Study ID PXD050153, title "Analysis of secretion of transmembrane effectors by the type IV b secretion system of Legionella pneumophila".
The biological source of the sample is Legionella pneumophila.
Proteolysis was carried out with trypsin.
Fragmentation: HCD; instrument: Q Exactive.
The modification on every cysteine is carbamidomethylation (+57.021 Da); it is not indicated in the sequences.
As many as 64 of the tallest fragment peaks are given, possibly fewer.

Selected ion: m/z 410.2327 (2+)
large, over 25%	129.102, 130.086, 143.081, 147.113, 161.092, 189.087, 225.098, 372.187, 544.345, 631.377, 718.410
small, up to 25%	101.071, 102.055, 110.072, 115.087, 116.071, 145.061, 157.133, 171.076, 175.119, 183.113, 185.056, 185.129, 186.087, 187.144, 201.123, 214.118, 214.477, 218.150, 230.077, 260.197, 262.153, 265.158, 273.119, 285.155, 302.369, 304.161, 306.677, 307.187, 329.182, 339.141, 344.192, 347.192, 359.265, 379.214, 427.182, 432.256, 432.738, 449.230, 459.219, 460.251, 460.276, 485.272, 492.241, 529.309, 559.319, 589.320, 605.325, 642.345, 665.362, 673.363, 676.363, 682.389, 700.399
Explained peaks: 147.113 y1+, 260.197 y2+, 359.265 y3+, 544.345 y5+, 631.377 y6+, 718.410 y7+, 189.087 b2+, 129.102 y1-H2O+, 130.086 y1-NH3+, 307.187 y6-H2O++, 700.399 y7-H2O+, 171.076 b2-H2O+, 161.092 a2+, 145.061 int(SG), 186.087 int(GQ), 273.119 int(SGQ), 285.155 int(GQV), 372.187 int(SGQV), 101.071 immonium Q
Candidate: TSSGQVIK
Estimated confidence: firm, 99%
Runners-up: none
Modifications: none
Mass error: +1.3 ppm
Intensity explained: 54%
Cleavages seen: 6 of 7
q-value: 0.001
Observed mass: 818.451 Da
Stretches of unproven order: G4-Q5